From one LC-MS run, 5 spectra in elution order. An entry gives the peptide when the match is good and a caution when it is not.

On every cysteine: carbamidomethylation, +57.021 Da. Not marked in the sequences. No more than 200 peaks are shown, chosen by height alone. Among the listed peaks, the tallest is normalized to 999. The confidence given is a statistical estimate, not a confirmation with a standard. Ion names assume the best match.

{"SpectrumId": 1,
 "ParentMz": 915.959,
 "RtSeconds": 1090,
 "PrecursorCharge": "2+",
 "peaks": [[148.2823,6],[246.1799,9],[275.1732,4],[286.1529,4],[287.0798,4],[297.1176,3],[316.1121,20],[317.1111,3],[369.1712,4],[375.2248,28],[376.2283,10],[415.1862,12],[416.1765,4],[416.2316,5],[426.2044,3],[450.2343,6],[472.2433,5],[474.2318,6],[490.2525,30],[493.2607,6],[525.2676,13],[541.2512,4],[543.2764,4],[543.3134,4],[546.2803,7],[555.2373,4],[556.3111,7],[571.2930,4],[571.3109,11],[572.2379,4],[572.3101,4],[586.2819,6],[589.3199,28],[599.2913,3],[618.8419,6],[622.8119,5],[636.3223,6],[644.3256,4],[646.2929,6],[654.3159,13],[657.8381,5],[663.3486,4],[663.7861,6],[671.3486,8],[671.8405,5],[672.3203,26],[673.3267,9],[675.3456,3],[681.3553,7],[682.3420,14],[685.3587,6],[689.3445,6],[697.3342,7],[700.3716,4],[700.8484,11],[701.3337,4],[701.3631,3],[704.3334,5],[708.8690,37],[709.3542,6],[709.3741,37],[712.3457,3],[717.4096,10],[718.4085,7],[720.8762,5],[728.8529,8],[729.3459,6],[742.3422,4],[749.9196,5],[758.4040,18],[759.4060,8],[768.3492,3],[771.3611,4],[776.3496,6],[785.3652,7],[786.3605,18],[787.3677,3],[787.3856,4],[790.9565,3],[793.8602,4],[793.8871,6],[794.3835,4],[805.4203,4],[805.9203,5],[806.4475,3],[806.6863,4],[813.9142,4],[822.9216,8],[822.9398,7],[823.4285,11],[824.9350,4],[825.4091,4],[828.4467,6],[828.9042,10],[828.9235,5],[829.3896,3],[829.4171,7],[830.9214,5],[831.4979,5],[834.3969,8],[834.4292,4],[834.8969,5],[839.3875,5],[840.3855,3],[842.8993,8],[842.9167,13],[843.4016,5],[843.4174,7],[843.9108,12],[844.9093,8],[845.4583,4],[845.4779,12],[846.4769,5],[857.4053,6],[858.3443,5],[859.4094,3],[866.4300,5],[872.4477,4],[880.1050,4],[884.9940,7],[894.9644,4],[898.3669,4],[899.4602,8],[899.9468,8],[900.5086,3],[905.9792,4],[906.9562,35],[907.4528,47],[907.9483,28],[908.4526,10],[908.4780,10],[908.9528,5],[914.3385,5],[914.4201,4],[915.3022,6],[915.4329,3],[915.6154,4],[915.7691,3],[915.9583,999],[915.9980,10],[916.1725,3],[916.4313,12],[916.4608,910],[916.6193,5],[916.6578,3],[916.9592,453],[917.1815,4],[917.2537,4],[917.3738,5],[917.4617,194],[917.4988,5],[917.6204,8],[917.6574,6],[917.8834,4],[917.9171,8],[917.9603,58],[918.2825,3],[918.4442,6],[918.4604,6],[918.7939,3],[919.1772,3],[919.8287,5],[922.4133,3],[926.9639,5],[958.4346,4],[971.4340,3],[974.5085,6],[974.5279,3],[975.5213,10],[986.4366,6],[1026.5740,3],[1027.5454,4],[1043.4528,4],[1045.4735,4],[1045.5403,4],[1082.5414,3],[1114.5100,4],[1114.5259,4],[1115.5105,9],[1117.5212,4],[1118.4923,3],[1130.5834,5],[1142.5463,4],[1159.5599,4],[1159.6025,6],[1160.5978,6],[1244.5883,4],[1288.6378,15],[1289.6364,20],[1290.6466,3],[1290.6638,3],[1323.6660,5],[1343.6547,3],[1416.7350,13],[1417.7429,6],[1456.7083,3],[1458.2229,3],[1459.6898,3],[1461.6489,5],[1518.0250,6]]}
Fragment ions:
| m/z | ion |
|---|---|
| 246.1799 | y2 +VK |
| 375.2248 | y3 +E |
| 490.2525 | y4 +D |
| 1159.6025 | y10 |
| 1288.6378 | y11 +Q[+0.9840] |
| 1416.7350 | y12 +K |
| 708.8690 | y12²⁺ |
| 758.4040 | y13²⁺ +V |
| 822.9216 | y14²⁺ +E |
| 316.1121 | b3 +GEE |
| 415.1862 | b4 +V |
| 543.2764 | b5 +K |
| 672.3203 | b6 +Q[+0.9840] |
| 1142.5463 | b10 |
| 671.3486 | b12²⁺ +KA |
| 1456.7083 | b13 +D |
| 728.8529 | b13²⁺ |
| 842.8993 | b15²⁺ +EV |
| 472.2433 | y4-H2O |
| 1026.5740 | y9-H2O |
| 1027.5454 | y9-NH3 |
| 571.2930 | y10-H2O²⁺ |
| 636.3223 | y11-NH3²⁺ |
| 813.9142 | y14-H2O²⁺ |
| 525.2676 | b5-H2O |
| 654.3159 | b6-H2O |
| 1323.6660 | b12-H2O |
| 834.3969 | b15-NH3²⁺ |
| 644.3256 | a6 |
| 906.9562 | precursor-H2O²⁺ |
| 907.4528 | precursor-NH3²⁺ |
| 915.9583 | precursor²⁺ |
| 376.2283 | y3 M+1 |
| 673.3267 | b6 M+1 |
| 709.3741 | y12²⁺ M+1 |
| 823.4285 | y14²⁺ M+1 |
| 834.8969 | b15-NH3²⁺ M+1 |
| 843.4016 | b15²⁺ M+1 |
| 907.9483 | precursor-NH3²⁺ M+1 |
| 908.4526 | precursor-NH3²⁺ M+2 |
| 908.9528 | precursor-NH3²⁺ M+3 |
| 1160.5978 | y10 M+1 |
| 1289.6364 | y11 M+1 |
| 1290.6466 | y11 M+2 |
| 1417.7429 | y12 M+1 |
Putative peptide: GEEVKQ[+0.9840]DVQQKADEVK
Match confidence: 60%
Runners-up: GEEVKQDVQ[+0.9840]QKADEVK 20%; GEEVKQDVQQ[+0.9840]KADEVK 15%

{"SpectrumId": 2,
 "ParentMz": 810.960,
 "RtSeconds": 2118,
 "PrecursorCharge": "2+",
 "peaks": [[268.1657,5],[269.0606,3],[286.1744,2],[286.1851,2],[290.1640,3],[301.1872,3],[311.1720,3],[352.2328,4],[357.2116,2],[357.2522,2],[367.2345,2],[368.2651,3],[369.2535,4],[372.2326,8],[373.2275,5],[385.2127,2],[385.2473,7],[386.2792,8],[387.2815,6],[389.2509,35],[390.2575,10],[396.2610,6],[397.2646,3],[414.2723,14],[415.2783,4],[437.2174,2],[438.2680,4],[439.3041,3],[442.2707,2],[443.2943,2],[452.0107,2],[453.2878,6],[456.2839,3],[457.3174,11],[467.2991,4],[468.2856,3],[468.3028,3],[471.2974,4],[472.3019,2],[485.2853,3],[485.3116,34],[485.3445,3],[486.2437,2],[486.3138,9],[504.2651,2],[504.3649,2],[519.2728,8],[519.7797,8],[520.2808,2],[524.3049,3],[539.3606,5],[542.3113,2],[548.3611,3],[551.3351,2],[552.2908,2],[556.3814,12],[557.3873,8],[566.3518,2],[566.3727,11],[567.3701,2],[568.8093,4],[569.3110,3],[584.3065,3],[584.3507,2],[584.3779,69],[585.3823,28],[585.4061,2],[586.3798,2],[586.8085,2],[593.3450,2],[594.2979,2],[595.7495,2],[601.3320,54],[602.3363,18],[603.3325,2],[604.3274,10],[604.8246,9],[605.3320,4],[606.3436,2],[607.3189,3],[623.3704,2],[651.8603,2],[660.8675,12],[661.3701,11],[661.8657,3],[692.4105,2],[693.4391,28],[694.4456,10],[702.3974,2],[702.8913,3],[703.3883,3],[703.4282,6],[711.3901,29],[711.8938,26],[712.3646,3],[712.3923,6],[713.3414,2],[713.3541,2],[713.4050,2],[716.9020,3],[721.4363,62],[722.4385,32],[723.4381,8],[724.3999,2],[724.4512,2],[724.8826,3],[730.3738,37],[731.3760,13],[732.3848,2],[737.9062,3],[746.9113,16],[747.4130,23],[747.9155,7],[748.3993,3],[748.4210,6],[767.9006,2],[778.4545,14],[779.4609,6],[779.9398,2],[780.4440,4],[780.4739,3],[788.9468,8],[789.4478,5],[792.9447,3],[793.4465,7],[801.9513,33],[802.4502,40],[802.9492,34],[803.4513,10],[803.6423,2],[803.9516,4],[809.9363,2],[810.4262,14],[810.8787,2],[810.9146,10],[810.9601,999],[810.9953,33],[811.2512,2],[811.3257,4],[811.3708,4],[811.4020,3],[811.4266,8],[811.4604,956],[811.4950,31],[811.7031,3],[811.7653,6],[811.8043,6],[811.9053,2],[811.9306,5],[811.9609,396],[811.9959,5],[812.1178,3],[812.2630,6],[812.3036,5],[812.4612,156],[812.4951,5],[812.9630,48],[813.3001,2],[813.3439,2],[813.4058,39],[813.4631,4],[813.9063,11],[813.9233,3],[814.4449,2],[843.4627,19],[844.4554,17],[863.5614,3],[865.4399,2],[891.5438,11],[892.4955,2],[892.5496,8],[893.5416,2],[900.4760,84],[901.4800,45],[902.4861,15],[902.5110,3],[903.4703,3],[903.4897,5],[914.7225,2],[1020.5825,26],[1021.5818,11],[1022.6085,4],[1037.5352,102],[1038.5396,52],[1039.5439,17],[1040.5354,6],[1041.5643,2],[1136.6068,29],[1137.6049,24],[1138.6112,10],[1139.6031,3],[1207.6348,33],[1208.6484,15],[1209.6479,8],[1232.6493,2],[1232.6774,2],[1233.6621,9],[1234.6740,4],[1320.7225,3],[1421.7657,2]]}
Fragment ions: no ion series assigned
Putative peptide: unidentified

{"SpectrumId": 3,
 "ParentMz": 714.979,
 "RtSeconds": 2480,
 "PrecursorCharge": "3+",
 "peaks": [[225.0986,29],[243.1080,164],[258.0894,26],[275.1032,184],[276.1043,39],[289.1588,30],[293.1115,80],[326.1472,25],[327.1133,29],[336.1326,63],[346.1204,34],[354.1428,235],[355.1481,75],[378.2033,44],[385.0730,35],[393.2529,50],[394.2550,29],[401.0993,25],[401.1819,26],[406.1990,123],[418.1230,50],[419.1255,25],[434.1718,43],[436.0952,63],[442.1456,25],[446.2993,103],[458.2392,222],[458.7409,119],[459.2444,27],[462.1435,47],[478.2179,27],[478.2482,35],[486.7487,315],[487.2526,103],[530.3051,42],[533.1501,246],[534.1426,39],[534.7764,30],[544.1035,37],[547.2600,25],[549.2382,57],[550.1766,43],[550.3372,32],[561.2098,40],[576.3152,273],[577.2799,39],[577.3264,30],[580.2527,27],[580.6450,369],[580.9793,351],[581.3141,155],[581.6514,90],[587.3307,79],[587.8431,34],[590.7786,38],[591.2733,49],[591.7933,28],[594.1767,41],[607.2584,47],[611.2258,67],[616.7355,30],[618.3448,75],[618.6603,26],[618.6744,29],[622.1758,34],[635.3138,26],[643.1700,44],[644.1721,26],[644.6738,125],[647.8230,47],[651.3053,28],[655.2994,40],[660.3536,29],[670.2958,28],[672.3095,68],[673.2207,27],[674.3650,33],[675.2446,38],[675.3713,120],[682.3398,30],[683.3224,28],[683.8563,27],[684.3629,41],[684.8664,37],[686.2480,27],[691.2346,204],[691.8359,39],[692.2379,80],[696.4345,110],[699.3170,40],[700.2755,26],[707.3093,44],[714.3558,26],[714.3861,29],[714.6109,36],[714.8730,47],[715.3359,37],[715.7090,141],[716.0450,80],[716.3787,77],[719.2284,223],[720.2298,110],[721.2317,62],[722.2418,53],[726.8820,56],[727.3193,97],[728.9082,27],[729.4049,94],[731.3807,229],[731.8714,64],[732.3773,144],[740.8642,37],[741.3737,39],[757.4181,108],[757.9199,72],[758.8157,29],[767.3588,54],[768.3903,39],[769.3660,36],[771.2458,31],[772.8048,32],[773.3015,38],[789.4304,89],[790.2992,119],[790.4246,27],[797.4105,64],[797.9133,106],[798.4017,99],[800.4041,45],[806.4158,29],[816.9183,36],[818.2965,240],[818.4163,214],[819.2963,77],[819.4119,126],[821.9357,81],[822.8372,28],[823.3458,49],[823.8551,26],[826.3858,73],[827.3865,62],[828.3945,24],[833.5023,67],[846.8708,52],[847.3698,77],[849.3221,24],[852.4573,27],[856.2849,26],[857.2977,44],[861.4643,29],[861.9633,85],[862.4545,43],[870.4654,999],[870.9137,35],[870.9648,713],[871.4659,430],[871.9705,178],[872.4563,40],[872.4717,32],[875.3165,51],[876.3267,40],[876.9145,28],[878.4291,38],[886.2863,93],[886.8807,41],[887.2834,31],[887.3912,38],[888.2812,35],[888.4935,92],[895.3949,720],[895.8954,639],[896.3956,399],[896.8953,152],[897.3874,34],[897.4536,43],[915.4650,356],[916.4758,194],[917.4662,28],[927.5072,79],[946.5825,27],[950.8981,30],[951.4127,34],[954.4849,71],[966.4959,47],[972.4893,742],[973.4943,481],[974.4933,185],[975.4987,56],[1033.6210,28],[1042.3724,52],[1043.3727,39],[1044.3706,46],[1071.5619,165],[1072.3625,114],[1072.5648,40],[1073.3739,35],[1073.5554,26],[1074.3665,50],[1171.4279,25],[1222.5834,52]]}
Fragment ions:
| m/z | ion |
|---|---|
| 393.2529 | y3 +FVK |
| 530.3051 | y4 +H |
| 587.3307 | y5 +G |
| 674.3650 | y6 +S |
| 731.3807 | y7 +G |
| 818.4163 | y8 +S |
| 915.4650 | y9 +P |
| 458.2392 | y9²⁺ |
| 972.4893 | y10 +G |
| 486.7487 | y10²⁺ |
| 1071.5619 | y11 +V |
| 846.8708 | y15²⁺ |
| 895.3949 | y16²⁺ +P |
| 354.1428 | b4 |
| 611.2258 | b6 +PC |
| 771.2458 | b7 +C |
| 886.2863 | b8 +D |
| 1072.3625 | b9 +W |
| 1171.4279 | b10 +V |
| 800.4041 | y8-H2O |
| 897.4536 | y9-H2O |
| 954.4849 | y10-H2O |
| 886.8807 | y16-NH3²⁺ |
| 950.8981 | y17-NH3²⁺ |
| 336.1326 | b4-H2O |
| 434.1718 | b5-NH3 |
| 326.1472 | a4 |
| 1044.3706 | a9 |
| 401.1819 | internal DWV |
| 418.1230 | internal PCC |
| 436.0952 | internal CCD |
| 462.1435 | internal CDW |
| 533.1501 | internal PCCD |
| 561.2098 | internal CDWV |
| 622.1758 | internal CCDW |
| 719.2284 | internal PCCDW |
| 818.2965 | internal PCCDWV |
| 355.1481 | b4 M+1 |
| 394.2550 | y3 M+1 |
| 419.1255 | internal PCC M+1 |
| 458.7409 | y9²⁺ M+1 |
| 459.2444 | y9²⁺ M+2 |
| 487.2526 | y10²⁺ M+1 |
| 720.2298 | internal PCCDW M+1 |
| 721.2317 | internal PCCDW M+2 |
| 722.2418 | internal PCCDW M+3 |
| 732.3773 | y7 M+1 |
| 819.2963 | internal PCCDWV M+1 |
| 847.3698 | y15²⁺ M+1 |
| 887.2834 | b8 M+1 |
| 888.2812 | b8 M+2 |
| 895.8954 | y16²⁺ M+1 |
| 896.3956 | y16²⁺ M+2 |
| 896.8953 | y16²⁺ M+3 |
| 916.4758 | y9 M+1 |
| 973.4943 | y10 M+1 |
| 974.4933 | y10 M+2 |
| 975.4987 | y10 M+3 |
| 1072.5648 | y11 M+1 |
| 1073.3739 | b9 M+1 |
Putative peptide: AD[-18.0106]GQPCCDWVGPSGSGHFVK
Match confidence: 85%

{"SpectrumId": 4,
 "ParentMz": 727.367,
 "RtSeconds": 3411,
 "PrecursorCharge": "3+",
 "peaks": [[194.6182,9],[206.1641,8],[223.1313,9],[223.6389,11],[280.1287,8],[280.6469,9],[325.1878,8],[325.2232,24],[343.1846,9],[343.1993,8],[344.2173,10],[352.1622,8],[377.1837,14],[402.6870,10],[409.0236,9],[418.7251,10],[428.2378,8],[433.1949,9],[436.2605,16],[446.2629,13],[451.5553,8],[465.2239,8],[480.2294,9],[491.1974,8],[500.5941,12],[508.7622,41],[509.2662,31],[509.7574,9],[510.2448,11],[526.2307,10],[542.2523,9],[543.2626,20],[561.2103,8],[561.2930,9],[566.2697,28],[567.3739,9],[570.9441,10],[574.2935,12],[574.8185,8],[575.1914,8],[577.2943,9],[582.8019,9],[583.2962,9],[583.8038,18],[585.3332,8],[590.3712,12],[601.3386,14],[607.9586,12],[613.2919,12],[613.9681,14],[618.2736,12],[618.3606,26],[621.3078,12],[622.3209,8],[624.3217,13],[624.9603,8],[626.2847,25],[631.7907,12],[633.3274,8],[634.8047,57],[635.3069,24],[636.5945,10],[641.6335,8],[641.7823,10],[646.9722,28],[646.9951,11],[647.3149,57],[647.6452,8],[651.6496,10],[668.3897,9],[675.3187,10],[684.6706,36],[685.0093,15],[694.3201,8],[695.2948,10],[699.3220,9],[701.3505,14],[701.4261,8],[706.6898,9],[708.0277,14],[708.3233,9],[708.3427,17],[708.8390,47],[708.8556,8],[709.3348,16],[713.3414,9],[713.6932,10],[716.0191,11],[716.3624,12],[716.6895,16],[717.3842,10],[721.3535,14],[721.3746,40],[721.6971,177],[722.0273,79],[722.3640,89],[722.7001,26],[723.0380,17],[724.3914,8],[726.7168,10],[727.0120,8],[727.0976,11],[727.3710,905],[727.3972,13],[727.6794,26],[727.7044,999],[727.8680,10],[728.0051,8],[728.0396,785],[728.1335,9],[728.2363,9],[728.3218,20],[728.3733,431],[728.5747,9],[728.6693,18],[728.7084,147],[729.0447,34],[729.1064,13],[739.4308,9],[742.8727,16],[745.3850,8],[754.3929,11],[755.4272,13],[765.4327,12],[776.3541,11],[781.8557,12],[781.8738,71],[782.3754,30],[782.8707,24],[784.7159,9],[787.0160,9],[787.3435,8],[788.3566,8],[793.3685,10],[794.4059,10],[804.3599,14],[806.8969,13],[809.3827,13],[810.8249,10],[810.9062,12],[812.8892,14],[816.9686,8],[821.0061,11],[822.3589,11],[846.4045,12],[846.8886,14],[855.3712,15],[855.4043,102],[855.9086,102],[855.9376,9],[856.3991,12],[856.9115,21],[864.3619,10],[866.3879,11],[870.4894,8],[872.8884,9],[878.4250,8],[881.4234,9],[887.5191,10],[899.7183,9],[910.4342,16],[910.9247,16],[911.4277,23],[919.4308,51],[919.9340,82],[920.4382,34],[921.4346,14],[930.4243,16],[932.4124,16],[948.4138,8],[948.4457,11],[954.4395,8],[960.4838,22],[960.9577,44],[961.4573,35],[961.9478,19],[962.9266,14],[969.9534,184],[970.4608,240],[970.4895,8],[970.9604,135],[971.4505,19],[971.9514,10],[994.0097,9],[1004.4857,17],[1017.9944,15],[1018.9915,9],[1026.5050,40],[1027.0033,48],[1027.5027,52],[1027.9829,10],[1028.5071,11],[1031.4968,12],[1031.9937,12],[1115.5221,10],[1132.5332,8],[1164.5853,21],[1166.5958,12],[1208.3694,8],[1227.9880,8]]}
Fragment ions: no ion series assigned
Putative peptide: unknown

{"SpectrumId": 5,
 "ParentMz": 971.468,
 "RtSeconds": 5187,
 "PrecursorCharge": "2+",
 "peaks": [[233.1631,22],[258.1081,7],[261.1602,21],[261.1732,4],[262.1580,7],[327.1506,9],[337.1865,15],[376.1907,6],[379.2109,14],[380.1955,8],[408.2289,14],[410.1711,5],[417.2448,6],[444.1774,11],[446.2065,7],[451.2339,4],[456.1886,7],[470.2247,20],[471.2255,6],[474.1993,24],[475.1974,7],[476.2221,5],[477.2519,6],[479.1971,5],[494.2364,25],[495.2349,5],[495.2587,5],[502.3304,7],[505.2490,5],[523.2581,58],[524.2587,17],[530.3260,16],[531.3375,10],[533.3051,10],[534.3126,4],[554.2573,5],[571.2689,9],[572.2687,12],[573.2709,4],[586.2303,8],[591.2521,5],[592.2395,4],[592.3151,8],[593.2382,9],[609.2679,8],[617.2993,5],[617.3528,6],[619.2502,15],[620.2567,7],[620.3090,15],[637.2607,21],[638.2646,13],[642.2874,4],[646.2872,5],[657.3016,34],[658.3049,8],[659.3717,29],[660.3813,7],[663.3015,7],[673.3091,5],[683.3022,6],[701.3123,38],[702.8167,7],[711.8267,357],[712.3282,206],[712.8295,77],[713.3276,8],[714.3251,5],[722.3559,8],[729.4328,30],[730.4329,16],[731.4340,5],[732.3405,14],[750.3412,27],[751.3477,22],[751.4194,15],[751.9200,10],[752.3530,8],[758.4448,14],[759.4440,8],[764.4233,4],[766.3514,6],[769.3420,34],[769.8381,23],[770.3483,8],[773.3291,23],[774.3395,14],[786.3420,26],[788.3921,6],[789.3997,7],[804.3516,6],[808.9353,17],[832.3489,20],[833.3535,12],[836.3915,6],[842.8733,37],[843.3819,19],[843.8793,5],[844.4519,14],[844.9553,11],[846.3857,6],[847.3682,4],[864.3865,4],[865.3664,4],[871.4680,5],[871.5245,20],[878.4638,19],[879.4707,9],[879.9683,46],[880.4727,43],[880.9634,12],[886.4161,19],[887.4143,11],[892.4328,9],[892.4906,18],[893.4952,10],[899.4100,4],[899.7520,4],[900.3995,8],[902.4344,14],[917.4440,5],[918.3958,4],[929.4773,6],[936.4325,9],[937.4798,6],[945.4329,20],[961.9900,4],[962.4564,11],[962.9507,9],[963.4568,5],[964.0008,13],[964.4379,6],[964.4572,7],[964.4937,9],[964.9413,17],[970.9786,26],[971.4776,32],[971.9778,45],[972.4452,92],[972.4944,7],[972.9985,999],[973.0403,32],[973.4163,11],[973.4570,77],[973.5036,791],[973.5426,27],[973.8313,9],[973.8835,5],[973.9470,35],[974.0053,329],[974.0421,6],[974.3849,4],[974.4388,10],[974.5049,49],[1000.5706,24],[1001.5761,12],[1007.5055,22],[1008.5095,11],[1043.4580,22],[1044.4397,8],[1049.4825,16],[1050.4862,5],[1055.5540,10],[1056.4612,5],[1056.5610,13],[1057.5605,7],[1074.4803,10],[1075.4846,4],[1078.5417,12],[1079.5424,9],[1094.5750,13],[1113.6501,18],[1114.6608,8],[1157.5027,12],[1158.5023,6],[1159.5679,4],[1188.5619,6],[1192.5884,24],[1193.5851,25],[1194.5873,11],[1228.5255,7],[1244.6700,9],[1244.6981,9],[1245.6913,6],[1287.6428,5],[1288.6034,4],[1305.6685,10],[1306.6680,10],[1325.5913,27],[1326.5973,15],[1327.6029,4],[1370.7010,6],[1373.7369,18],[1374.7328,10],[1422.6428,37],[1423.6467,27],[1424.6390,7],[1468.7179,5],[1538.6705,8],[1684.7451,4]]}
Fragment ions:
| m/z | ion |
|---|---|
| 530.3260 | y4 |
| 617.3528 | y5 +S |
| 764.4233 | y6 +F |
| 878.4638 | y7 +N |
| 1007.5055 | y8 +E |
| 1078.5417 | y9 +A |
| 1192.5884 | y10 +N |
| 1305.6685 | y11 +I |
| 1468.7179 | y12 +Y |
| 892.4328 | y14²⁺ +WE |
| 474.1993 | b4 |
| 637.2607 | b5 +Y |
| 750.3412 | b6 +I |
| 864.3865 | b7 +N |
| 1325.5913 | b11 |
| 327.1506 | b3-H2O |
| 456.1886 | b4-H2O |
| 619.2502 | b5-H2O |
| 732.3405 | b6-H2O |
| 846.3857 | b7-H2O |
| 847.3682 | b7-NH3 |
| 918.3958 | b8-NH3 |
| 446.2065 | a4 |
| 609.2679 | a5 |
| 722.3559 | a6 |
| 836.3915 | a7 |
| 962.4564 | precursor-H2O²⁺ |
| 620.2567 | b5-H2O M+1 |
| 638.2646 | b5 M+1 |
| 751.3477 | b6 M+1 |
| 752.3530 | b6 M+2 |
| 879.4707 | y7 M+1 |
| 962.9507 | precursor-H2O²⁺ M+1 |
| 963.4568 | precursor-H2O²⁺ M+2 |
| 1008.5095 | y8 M+1 |
| 1079.5424 | y9 M+1 |
| 1193.5851 | y10 M+1 |
| 1194.5873 | y10 M+2 |
| 1306.6680 | y11 M+1 |
| 1326.5973 | b11 M+1 |
| 1327.6029 | b11 M+2 |
Putative peptide: GTWEYINAENFSELLK[+27.9949]
Match confidence: 20%
Runners-up: GTWEYINAENFS[+27.9949]ELLK 20%

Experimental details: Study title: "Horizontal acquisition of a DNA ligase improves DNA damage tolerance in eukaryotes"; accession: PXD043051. The sample derives from Adineta vaga. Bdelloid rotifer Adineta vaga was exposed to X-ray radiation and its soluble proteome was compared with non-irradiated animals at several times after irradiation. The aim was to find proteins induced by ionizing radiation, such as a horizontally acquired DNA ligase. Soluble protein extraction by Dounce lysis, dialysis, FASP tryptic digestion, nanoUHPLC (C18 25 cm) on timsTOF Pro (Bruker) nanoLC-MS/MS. The sample: material: whole animal soluble protein extract. Proteolysis was carried out with trypsin. Mass spectrometer: timsTOF Pro.